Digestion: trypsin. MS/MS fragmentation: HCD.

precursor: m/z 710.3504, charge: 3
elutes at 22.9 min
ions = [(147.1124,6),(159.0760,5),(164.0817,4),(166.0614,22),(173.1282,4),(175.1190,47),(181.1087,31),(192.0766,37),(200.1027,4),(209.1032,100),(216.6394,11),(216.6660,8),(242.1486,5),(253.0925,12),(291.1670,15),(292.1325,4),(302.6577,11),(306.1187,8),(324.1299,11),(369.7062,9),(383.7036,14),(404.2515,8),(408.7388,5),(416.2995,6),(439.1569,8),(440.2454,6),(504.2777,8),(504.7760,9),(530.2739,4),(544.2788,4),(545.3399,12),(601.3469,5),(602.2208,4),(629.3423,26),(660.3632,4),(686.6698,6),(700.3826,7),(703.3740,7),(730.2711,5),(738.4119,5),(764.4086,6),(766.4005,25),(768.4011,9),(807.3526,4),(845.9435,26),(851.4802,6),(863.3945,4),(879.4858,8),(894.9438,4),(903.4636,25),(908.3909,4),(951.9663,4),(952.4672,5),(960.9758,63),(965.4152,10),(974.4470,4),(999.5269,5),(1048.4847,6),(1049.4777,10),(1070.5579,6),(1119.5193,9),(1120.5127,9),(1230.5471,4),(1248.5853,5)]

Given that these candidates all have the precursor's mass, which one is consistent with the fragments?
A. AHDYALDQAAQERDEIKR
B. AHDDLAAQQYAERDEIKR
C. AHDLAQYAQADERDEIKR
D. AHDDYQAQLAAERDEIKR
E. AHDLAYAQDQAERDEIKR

Answer: D

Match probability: 99%
Explained peaks:
175.1190,y1
416.2995,y3
545.3399,y4
660.3632,y5
408.7388,y6++
700.3826,y12++
764.4086,y13++
845.9435,y14++
903.4636,y15++
960.9758,y16++
686.6698,y17+++
209.1032,b2
324.1299,b3
439.1569,b4
602.2208,b5
730.2711,b6
999.5269,y8-NH3
1070.5579,y9-NH3
894.9438,y15-NH3++
951.9663,y16-H2O++
952.4672,y16-NH3++
306.1187,b3-H2O
181.1087,a2
200.1027,int(QA)
242.1486,int(QL)
253.0925,int(HD)
Another precursor seems to contribute: MREIVHIQAGQC(cam)GNQIGSK, 3+, precursor 709.36. Ions: y1 147.1124, y3 291.1670, y4 404.2515, b4 530.2739, b5 629.3423, y7 703.3740, b6 766.4005, b7 879.4858, y10 1048.4847, y11 1119.5193